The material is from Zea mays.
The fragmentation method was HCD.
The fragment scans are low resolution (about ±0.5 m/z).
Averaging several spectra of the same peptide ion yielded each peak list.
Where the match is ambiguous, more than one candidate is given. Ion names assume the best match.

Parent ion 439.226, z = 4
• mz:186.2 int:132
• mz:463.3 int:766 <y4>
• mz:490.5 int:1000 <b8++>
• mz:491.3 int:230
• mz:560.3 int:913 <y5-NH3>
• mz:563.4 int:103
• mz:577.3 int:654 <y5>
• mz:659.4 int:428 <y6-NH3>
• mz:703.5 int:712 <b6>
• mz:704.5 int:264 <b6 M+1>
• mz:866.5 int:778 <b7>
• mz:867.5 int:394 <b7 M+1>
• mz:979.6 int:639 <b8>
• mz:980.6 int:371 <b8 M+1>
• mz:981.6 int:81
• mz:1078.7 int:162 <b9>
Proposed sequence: VTDHHIYLVVNAGC[Carbamidomethyl]R
Estimated probability: 90%
PTMs: carbamidomethylation on C14
Molecular formula: C76H120N24O22S
Monoisotopic mass: 1752.8730 Da